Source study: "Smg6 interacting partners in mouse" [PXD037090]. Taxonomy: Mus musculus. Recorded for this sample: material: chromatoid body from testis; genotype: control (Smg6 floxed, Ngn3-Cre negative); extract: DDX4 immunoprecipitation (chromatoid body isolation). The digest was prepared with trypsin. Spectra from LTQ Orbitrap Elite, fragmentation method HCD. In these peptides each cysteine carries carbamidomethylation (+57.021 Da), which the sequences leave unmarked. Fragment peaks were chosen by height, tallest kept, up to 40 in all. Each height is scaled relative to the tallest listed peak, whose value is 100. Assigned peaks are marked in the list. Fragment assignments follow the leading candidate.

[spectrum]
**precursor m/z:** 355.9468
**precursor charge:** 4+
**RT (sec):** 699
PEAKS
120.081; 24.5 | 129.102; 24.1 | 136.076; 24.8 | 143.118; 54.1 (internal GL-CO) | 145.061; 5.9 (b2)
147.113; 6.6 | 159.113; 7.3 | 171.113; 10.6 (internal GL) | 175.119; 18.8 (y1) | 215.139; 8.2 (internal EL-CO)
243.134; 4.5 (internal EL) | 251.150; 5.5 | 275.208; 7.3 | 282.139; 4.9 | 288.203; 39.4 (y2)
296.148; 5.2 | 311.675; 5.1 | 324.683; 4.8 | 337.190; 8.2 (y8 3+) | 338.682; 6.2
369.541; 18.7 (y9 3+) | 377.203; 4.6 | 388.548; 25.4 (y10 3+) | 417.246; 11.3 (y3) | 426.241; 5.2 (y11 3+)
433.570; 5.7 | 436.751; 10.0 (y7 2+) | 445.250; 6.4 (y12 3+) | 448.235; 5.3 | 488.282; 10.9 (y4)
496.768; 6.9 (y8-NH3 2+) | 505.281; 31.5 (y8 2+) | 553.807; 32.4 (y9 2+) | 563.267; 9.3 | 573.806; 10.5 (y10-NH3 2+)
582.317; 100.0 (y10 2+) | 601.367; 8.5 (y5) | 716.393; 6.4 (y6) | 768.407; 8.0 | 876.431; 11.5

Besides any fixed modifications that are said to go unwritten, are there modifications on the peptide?
No, nothing to report.

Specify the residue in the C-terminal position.
Arginine, written R.

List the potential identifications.
SGLGPHRDLAELR
Confidence: 0.99

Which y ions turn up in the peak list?
y1, y2, y3, y4, y5, y6, y7, y8, y9, y10, y11 and y12.

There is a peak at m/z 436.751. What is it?
m/z 436.751 is assigned as y7 2+, that is, the last 7 residues (RDLAELR), charge 2+.

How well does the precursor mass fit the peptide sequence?
Using the theoretical m/z of 355.9468, one obtains an error of -0.1 ppm.

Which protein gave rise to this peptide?
Centrosomal protein of 72 kDa (Cep72, Q9D3R3), residues 18 to 30.